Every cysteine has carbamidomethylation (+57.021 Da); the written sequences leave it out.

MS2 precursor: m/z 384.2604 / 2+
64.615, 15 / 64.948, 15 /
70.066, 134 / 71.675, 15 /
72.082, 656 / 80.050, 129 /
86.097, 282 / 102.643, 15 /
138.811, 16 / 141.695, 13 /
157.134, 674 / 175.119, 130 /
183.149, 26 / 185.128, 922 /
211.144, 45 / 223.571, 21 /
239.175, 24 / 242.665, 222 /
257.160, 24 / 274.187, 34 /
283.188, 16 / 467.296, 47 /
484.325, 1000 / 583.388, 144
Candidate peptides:
1) ALVPLVR (confidence 98%)
Mods: none | Elemental formula: C36H66N10O8 | Calculated monoisotopic mass: 766.5065 Da | Intensity explained: 94% | Order not fixed by the main ion series: A1-L2, P4-L5
Peaks accounted for:
y4: 484.325
b2: 185.128
a2: 157.134
Imm-V: 72.082
Imm-L/I: 86.097
y4^2: 242.665
y5: 583.388
Imm-P: 70.066
y1: 175.119
y4-17: 467.296
internal PL: 211.144
y2: 274.187
internal PL-28: 183.149
y2-17: 257.160

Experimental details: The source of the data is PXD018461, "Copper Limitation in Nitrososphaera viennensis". The sample originates from Nitrososphaera viennensis EN76. The digest was prepared with trypsin. MS/MS acquired on Q Exactive Plus. Processing: isotope clusters collapsed and converted to charge 1; other peaks left as measured.